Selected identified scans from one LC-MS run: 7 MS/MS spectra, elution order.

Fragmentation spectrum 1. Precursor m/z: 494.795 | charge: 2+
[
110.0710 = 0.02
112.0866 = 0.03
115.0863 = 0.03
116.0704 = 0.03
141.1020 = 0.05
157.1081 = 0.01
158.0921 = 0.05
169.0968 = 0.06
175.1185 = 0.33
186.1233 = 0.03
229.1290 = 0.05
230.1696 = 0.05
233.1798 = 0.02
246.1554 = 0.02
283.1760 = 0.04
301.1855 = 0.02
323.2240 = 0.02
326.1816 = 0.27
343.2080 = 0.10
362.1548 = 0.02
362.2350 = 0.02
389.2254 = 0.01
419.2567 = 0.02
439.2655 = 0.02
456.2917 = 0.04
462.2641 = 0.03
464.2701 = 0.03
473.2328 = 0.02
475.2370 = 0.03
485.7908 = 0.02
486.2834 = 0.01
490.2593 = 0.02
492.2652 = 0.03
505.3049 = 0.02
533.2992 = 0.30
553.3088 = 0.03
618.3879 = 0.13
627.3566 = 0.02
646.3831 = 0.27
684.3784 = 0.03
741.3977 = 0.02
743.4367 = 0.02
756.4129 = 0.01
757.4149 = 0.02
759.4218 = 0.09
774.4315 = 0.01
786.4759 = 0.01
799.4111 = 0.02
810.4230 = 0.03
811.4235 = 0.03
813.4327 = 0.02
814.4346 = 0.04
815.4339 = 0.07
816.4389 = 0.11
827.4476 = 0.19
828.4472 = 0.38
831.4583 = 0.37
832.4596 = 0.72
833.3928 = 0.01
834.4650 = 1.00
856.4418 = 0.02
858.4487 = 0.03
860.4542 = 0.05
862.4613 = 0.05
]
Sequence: [TMTpro]-GGNLPAR (0.99)
Peaks accounted for: 112.0866 is Imm-R-NH3, 157.1081 is y1-H2O, 158.0921 is y1-NH3, 175.1185 is y1, 229.1290 is y2-NH3, 246.1554 is y2, 326.1816 is y3-NH3, 343.2080 is y3, 362.2350 is b1, 419.2567 is b2, 439.2655 is y4-NH3, 456.2917 is y4, 485.7908 is precursor-H2O++, 486.2834 is precursor-NH3++, 505.3049 is a3, 533.2992 is b3, 553.3088 is y5-NH3, 618.3879 is a4, 627.3566 is y6, 646.3831 is b4, 743.4367 is b5

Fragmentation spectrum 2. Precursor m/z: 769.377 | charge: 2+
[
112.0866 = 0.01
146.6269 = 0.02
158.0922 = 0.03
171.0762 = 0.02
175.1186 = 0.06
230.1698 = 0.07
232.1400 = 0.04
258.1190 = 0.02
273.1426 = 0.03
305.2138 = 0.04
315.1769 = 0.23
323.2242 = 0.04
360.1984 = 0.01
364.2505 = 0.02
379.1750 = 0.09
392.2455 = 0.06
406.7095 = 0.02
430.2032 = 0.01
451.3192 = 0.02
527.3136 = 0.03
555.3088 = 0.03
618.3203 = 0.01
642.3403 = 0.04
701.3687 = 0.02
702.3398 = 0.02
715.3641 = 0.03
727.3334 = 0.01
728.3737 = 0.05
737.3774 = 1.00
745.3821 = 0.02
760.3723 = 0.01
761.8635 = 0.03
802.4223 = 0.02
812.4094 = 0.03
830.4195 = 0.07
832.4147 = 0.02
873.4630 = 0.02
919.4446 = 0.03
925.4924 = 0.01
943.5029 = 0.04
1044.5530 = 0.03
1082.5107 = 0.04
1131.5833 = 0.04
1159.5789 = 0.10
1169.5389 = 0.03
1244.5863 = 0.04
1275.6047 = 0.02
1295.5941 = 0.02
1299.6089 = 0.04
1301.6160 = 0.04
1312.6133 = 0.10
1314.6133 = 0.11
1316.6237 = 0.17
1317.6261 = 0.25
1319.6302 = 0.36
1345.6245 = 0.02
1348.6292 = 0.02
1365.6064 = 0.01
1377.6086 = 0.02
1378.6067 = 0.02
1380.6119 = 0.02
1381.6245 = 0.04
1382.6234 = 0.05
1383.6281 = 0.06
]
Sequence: [TMTpro]-SYSSTLTDM[Oxidation]GR (0.99)
Peaks accounted for: 112.0866 is Imm-R-NH3, 158.0922 is y1-NH3, 175.1186 is y1, 232.1400 is y2, 305.2138 is whole tag, 315.1769 is y3-CH4SO, 364.2505 is a1, 379.1750 is y3, 392.2455 is b1, 430.2032 is y4-CH4SO, 527.3136 is a2, 555.3088 is b2, 642.3403 is b3, 737.3774 is precursor-CH4SO++, 745.3821 is y7-CH4SO, 760.3723 is precursor-H2O++, 802.4223 is a5, 812.4094 is b5-H2O, 830.4195 is b5, 832.4147 is y8-CH4SO, 919.4446 is y9-CH4SO, 925.4924 is b6-H2O, 943.5029 is b6, 1044.5530 is b7, 1082.5107 is y10-CH4SO, 1131.5833 is a8, 1159.5789 is b8, 1345.6245 is b10-H2O

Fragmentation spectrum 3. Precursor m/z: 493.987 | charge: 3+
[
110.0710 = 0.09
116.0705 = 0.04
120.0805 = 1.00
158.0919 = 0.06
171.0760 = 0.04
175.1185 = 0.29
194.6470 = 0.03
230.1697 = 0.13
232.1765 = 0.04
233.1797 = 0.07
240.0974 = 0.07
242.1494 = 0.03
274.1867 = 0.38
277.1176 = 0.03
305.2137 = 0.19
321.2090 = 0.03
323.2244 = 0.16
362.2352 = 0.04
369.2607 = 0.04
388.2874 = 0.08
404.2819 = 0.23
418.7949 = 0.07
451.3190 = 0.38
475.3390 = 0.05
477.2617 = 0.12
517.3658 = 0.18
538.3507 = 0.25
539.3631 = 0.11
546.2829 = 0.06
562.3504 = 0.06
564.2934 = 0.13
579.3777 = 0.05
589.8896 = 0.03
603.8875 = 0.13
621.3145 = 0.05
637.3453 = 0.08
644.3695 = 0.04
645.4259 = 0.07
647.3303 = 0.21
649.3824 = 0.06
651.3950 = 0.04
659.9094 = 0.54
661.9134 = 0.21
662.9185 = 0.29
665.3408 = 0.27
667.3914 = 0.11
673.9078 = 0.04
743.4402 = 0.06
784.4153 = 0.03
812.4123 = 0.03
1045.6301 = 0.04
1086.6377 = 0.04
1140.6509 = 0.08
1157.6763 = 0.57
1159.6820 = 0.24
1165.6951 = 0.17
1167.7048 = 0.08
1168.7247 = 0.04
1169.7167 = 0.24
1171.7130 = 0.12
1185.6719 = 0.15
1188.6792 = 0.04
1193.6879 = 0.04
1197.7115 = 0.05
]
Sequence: [TMTpro]-K[TMTpro]VLQEVR (0.90)
Peaks accounted for: 158.0919 is y1-NH3, 175.1185 is y1, 274.1867 is y2, 305.2137 is whole tag, 369.2607 is b1++, 418.7949 is b2++, 475.3390 is b3++, 539.3631 is b4++, 603.8875 is b5++, 644.3695 is y5, 743.4402 is y6

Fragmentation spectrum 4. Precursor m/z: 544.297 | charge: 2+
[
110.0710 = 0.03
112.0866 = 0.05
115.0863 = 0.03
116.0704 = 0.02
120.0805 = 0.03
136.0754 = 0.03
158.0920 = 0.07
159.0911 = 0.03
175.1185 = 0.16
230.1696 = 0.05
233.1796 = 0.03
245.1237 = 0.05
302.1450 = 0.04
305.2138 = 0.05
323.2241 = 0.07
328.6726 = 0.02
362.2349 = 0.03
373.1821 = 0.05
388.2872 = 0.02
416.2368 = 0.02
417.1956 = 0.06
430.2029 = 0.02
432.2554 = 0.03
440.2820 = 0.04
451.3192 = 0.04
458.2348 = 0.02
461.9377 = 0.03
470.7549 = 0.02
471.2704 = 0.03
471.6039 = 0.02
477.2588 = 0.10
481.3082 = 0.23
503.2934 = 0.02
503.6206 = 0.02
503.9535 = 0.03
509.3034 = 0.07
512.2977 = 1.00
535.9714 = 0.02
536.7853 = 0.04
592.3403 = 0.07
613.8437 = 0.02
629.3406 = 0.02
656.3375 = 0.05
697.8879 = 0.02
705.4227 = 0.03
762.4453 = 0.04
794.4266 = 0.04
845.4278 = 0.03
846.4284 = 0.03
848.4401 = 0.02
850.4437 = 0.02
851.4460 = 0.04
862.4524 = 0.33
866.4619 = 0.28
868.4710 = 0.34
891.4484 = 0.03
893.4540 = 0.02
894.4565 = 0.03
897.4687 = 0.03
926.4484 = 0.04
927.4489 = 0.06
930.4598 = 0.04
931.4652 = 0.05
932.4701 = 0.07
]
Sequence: [TMTpro]-GFM[Oxidation]LGSR (0.95)
Peaks accounted for: 112.0866 is Imm-R-NH3, 120.0805 is Imm-F, 158.0920 is y1-NH3, 175.1185 is y1, 245.1237 is y2-NH3, 302.1450 is y3-NH3, 305.2138 is whole tag, 362.2349 is b1, 432.2554 is y4, 481.3082 is a2, 509.3034 is b2, 512.2977 is precursor-CH4SO++, 592.3403 is b3-CH4SO, 656.3375 is b3, 705.4227 is b4-CH4SO, 762.4453 is b5-CH4SO

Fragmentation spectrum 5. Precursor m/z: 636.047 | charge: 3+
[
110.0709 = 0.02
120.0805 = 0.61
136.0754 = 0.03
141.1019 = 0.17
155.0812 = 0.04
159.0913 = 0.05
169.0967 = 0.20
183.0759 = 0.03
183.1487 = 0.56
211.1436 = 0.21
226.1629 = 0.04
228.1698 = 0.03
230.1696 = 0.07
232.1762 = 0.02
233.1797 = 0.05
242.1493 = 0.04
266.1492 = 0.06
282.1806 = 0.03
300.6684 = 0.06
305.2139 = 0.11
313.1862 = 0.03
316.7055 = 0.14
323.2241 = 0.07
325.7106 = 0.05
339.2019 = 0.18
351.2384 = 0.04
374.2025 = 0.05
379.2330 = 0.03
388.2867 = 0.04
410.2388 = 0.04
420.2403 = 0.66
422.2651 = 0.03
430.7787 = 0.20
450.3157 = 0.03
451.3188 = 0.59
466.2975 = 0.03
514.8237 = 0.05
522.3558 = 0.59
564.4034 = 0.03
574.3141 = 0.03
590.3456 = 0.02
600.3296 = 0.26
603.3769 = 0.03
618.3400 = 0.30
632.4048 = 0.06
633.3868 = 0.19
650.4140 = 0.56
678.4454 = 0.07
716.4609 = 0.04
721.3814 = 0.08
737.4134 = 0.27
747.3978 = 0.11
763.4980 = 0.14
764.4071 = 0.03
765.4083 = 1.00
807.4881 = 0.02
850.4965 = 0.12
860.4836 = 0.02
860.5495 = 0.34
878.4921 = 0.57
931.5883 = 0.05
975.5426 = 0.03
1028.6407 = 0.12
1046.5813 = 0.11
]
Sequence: [TMTpro]-DPTFIPAPIQAK[TMTpro] (0.99)
Peaks accounted for: 120.0805 is Imm-F, 141.1019 is PA-CO internal, 169.0967 is PA internal, 183.1487 is IP-CO internal, 211.1436 is IP internal, 226.1629 is y1++, 242.1493 is IQ internal, 266.1492 is PAP internal, 282.1806 is IPA internal, 305.2139 is whole tag, 313.1862 is IQA internal, 325.7106 is y3++, 339.2019 is PIQ internal, 379.2330 is IPAP internal, 410.2388 is APIQ internal, 420.2403 is b1, 422.2651 is y5-NH3++, 430.7787 is y5++, 451.3188 is y1, 466.2975 is y6++, 514.8237 is y7++, 522.3558 is y2, 590.3456 is a3, 600.3296 is b3-H2O, 618.3400 is b3, 632.4048 is y3-H2O, 633.3868 is y3-NH3, 650.4140 is y3, 737.4134 is a4, 747.3978 is b4-H2O, 763.4980 is y4, 765.4083 is b4, 850.4965 is a5, 860.4836 is b5-H2O, 860.5495 is y5, 878.4921 is b5, 931.5883 is y6, 975.5426 is b6, 1028.6407 is y7, 1046.5813 is b7

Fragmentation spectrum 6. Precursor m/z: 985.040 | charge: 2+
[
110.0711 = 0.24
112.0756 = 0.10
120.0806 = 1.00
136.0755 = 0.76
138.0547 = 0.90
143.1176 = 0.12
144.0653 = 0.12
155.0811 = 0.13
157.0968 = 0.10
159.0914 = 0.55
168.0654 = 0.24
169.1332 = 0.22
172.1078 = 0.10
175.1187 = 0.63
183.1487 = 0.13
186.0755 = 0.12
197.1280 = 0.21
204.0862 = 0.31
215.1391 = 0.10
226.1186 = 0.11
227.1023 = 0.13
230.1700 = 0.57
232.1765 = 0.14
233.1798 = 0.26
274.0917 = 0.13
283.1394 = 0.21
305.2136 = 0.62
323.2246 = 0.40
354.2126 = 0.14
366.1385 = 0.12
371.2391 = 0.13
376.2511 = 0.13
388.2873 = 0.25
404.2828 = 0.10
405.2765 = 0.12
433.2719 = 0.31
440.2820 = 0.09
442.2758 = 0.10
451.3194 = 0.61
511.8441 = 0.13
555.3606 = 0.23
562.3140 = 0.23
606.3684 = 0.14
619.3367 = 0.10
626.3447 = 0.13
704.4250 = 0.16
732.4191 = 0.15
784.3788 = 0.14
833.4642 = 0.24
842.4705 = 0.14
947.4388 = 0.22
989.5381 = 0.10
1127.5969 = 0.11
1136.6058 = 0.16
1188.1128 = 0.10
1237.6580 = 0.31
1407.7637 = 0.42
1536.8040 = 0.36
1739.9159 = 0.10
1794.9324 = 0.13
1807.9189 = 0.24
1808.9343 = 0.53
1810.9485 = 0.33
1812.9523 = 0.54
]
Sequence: [TMTpro]-QEGLTFFGTELAPVR (0.99)
Peaks accounted for: 120.0806 is Imm-F, 175.1187 is y1, 305.2136 is whole tag, 354.2126 is y3-NH3, 371.2391 is y3, 405.2765 is a1, 433.2719 is b1, 442.2758 is y4, 555.3606 is y5, 562.3140 is b2, 619.3367 is b3, 704.4250 is a4, 732.4191 is b4, 833.4642 is b5, 842.4705 is y8, 989.5381 is y9, 1127.5969 is b7, 1136.6058 is y10, 1237.6580 is y11, 1407.7637 is y13, 1536.8040 is y14

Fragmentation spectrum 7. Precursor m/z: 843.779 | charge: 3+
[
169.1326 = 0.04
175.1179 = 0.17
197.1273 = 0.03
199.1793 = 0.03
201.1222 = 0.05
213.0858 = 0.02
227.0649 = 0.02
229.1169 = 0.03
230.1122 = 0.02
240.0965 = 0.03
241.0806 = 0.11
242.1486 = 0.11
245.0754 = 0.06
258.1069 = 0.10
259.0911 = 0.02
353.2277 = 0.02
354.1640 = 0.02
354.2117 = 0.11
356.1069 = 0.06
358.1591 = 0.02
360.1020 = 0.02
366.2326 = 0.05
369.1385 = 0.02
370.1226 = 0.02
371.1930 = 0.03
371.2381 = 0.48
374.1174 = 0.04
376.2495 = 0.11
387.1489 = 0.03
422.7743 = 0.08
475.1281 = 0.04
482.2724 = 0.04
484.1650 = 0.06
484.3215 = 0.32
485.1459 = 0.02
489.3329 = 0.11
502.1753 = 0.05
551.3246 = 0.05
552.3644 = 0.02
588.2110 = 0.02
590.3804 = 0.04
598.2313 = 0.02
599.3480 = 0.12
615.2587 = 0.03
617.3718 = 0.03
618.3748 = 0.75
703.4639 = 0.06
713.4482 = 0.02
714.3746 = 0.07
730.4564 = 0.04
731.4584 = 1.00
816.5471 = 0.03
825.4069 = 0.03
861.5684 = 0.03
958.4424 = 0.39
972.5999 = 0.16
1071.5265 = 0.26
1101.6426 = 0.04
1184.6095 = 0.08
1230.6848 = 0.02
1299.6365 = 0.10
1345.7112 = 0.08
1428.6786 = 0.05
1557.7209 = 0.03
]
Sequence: [TMTpro]-ALEILQEEDLIDEDDIPVR (0.99)
Peaks accounted for: 169.1326 is PV-CO internal, 175.1179 is y1, 197.1273 is PV internal, 201.1222 is DL-CO internal, 227.0649 is ED-H2O internal, 229.1169 is DL internal, 230.1122 is QE-CO internal, 240.0965 is QE-H2O internal, 241.0806 is EE-H2O internal, 242.1486 is LQ internal, 245.0754 is ED internal, 258.1069 is QE internal, 259.0911 is EE internal, 353.2277 is y3-H2O, 354.2117 is y3-NH3, 356.1069 is EED-H2O internal, 358.1591 is EDL internal, 360.1020 is DED internal, 369.1385 is QEE-H2O internal, 371.1930 is LQE internal, 371.2381 is y3, 374.1174 is EED internal, 376.2495 is b1, 387.1489 is QEE internal, 475.1281 is DEDD internal, 484.3215 is y4, 489.3329 is b2, 502.1753 is QEED internal, 590.3804 is a3, 599.3480 is y5, 618.3748 is b3, 703.4639 is a4, 713.4482 is b4-H2O, 714.3746 is y6, 731.4584 is b4, 825.4069 is y7-H2O, 958.4424 is y8, 972.5999 is b6, 1071.5265 is y9, 1101.6426 is b7, 1184.6095 is y10, 1230.6848 is b8, 1299.6365 is y11, 1345.7112 is b9, 1428.6786 is y12, 1557.7209 is y13

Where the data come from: The specimen is from Homo sapiens. Proteolysis: trypsin. Setup: Orbitrap Exploris 480, HCD.